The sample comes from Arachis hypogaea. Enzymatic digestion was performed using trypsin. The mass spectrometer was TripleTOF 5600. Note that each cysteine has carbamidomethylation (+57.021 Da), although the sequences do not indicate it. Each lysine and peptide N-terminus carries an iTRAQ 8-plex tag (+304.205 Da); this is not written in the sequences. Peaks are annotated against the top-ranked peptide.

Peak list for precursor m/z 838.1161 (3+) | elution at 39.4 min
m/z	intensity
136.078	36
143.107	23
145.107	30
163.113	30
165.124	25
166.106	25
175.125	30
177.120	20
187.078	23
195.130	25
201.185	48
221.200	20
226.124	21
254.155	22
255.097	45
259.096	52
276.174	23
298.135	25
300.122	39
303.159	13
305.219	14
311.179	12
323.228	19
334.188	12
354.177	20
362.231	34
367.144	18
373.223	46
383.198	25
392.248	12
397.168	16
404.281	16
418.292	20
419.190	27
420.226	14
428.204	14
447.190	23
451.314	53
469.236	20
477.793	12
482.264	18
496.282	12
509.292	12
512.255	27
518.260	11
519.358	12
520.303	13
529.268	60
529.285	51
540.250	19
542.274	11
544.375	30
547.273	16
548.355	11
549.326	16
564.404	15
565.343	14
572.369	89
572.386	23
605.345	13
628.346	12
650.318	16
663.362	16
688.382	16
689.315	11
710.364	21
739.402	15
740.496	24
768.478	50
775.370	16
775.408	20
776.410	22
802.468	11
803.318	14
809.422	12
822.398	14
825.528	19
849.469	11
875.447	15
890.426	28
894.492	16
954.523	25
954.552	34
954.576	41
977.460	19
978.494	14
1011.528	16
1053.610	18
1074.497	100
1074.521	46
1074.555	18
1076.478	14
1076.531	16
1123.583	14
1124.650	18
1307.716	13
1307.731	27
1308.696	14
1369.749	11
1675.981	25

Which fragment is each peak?
* 529.268 = y5
* 628.346 = y6
* 775.408 = y7
* 890.426 = y8
* 977.460 = y9
* 1074.521 = y10
* 362.231 = b1
* 572.369 = b3
* 768.478 = b5
* 825.528 = b6
* 954.552 = b7
* 1053.610 = b8
* 1124.650 = b9
* 512.255 = y5-NH3
* 1307.731 = b11-H2O
* 1308.696 = b11-NH3
* 544.375 = a3
* 740.496 = a5
* 298.135 = int PAE

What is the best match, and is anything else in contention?
GPLPVGEVANSIPSDFVPAEGR
How sure: 0.99
Other possibilities: n/a

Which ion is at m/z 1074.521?
Peak m/z 1074.521 -> y10: the last 10 residues (PSDFVPAEGR), charge 1+.

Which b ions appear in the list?
b1, b3, b5, b6, b7, b8 and b9.